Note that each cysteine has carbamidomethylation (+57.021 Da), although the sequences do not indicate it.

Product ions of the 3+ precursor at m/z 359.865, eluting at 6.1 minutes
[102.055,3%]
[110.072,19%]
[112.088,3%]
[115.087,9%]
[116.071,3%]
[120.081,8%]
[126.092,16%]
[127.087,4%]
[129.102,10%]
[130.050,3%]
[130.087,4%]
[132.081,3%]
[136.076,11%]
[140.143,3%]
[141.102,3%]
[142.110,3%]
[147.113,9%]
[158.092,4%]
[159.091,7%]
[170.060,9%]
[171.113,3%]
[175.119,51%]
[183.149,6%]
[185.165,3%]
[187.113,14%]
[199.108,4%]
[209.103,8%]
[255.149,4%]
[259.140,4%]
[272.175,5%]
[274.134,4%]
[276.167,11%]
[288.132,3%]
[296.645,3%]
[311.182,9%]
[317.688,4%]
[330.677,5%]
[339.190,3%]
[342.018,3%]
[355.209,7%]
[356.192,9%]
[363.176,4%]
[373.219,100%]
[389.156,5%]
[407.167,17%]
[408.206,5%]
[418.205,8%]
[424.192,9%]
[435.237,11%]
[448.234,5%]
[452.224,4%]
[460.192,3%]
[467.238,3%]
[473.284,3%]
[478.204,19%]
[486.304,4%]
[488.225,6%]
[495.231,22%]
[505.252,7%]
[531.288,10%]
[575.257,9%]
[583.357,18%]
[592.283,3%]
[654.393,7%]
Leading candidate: DK[+43.0058]HAPLPTR
Est. probability: 75%
Other candidates: [+43.0058]-DKHAPLPTR (confidence 15%)
Localization is not certain.
Neutral mass: 1076.573 Da
What each peak is for the first candidate:
ion	m/z
y3	373.219
y1	175.119
b4	495.231
b4-NH3	478.204
imm(H)	110.072
y5	583.357
b3-NH3	407.167
y3^2+	187.113
y2	276.167
y3-NH3	356.192
b5-NH3	575.257
b3	424.192
internal HA	209.103
y3-H2O	355.209
y6	654.393
y1-NH3	158.092
a2	259.140
internal PT	199.108
y4	486.304
b5-NH3^2+	288.132
internal PT-CO	171.113
b5	592.283
imm(R-NH3)	112.088
a4	467.238
b5^2+	296.645

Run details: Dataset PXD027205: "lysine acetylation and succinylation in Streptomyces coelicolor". Biological source: Streptomyces coelicolor. enzyme=trypsin. Instrument and fragmentation method: Q Exactive HF-X, HCD.